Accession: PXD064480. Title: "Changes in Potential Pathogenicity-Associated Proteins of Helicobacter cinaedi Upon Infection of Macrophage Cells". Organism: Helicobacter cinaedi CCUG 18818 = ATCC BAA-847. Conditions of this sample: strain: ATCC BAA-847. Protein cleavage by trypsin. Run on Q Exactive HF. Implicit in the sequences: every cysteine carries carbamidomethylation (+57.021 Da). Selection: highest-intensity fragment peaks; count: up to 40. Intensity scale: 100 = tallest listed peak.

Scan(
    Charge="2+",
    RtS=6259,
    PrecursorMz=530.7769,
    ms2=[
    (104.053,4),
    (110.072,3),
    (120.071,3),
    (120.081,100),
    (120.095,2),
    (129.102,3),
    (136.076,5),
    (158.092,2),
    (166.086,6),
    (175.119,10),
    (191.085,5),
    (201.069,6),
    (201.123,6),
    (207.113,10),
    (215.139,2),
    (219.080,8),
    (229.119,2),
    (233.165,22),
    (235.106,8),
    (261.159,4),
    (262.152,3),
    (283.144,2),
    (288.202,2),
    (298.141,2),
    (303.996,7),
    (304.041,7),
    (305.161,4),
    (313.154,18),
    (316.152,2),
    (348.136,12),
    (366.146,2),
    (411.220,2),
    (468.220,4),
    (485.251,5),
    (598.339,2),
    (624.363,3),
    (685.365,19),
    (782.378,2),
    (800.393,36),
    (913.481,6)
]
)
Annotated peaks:
immonium F	120.081
immonium Y	136.076
y1-NH3	158.092
y1	175.119
internal SI	201.123
internal LD	229.119
a2	233.165
b2	261.159
internal LDS-H2O	298.141
y2-NH3	305.161
internal LDS	316.152
y3-NH3	468.220
y3	485.251
y4	598.339
y5	685.365
y6-H2O	782.378
y6	800.393
y7	913.481
Likeliest peptide: FLDSIYFR (confidence 99%)
Modifications: none | Formula: C52H73N11O13 | Precursor error: +0.3 ppm | Explained intensity: 66% | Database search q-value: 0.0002 | Residues the ladder does not order: Y6-F7